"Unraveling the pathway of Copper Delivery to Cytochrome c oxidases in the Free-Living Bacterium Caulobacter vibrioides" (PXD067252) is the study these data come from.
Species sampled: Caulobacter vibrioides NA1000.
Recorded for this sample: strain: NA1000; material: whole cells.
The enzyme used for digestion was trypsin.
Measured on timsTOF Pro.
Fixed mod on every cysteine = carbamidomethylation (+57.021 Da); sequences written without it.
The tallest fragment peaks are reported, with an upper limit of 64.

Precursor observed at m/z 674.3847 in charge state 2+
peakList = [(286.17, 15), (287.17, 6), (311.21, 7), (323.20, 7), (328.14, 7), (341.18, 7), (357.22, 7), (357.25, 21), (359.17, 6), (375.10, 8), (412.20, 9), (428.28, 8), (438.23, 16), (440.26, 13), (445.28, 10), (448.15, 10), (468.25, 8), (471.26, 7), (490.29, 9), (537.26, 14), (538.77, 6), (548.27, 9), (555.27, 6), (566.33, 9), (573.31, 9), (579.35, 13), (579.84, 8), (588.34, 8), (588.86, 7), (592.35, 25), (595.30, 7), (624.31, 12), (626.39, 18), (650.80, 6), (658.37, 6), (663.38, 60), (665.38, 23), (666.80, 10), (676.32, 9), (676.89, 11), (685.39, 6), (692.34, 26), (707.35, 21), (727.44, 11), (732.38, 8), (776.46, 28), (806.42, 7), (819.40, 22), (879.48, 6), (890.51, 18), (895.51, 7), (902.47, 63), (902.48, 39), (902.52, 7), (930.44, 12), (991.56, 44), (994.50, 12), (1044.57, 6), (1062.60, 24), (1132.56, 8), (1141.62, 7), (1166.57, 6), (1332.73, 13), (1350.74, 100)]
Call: TALATNIAFNIAK [confident, 99%]
Elemental formula: C61H102N16O18; Calculated mass: 1346.7558 Da; Precursor error: -0.7 ppm; Explained intensity: 33%; Backbone bonds with an ion: 8 of 12; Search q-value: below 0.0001; Measured neutral mass: 1346.755 Da
Annotation: {"286.17": "b3", "357.22": "b4", "440.26": "b5-H2O", "445.28": "y4", "555.27": "b6-NH3", "579.35": "y11-H2O(2+)", "579.84": "y11-NH3(2+)", "588.34": "y11(2+)", "592.35": "y5", "663.38": "y6", "665.38": "p-H2O(2+)", "685.39": "b7", "776.46": "y7", "890.51": "y8", "991.56": "y9", "1044.57": "y10-H2O", "1062.60": "y10"}